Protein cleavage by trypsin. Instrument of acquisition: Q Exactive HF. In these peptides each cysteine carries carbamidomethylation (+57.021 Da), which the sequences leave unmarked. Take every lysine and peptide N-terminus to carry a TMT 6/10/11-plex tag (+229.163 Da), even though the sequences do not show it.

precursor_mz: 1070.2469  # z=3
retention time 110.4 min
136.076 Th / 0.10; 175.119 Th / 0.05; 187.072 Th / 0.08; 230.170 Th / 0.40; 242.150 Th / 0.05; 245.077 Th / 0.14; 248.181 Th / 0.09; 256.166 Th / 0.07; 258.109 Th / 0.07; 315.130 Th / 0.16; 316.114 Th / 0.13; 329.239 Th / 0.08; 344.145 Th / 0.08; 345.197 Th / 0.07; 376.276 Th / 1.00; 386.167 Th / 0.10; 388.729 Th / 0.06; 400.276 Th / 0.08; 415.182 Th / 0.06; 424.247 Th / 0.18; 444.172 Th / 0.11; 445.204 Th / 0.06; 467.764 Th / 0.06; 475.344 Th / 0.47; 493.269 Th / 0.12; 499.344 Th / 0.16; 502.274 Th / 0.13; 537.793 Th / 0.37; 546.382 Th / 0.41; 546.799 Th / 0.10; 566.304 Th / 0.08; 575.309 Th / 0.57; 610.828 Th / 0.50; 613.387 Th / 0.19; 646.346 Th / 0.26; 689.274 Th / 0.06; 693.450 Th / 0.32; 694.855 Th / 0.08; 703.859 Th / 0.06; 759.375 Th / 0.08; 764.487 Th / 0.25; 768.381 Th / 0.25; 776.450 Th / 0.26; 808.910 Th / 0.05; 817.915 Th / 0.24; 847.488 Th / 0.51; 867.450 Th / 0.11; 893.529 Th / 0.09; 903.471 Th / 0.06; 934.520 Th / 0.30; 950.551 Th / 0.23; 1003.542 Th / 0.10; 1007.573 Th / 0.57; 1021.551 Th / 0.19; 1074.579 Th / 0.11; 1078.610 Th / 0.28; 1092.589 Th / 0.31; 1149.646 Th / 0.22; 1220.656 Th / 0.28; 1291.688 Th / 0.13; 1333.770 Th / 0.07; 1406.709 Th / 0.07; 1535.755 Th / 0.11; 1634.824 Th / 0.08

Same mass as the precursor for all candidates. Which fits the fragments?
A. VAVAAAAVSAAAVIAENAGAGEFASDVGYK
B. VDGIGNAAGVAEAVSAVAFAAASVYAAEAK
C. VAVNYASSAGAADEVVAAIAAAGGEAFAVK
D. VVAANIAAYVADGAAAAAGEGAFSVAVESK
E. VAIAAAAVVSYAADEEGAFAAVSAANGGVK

C, VAVNYASSAGAADEVVAAIAAAGGEAFAVK. How many b and y ions does each candidate match? 4 for A, 2 for B, 25 for C, 3 for D and 4 for E.

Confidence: 99%
Assignments: y1 at 376.276; y2 at 475.344; y3 at 546.382; y4 at 693.450; y5 at 764.487; y6 at 893.529; y7 at 950.551; y8 at 1007.573; y9 at 1078.610; y10 at 1149.646; y12 at 1333.770; b1 at 329.239; b2 at 400.276; b3 at 499.344; b4 at 613.387; b5 at 776.450; b6 at 847.488; b7 at 934.520; b8 at 1021.551; b9 at 1092.589; b11 at 1220.656; b12 at 1291.688; b13 at 1406.709; b14 at 1535.755; b15 at 1634.824; b8-H2O at 1003.542; b9-H2O at 1074.579; int(AD) at 187.072; int(VAA) at 242.150; int(DE) at 245.077; int(AAI) at 256.166; int(AAD) at 258.109; int(GAAD) at 315.130; int(ADE) at 316.114; int(DEV) at 344.145; int(ADEV) at 415.182; immonium Y at 136.076; whole tag at 230.170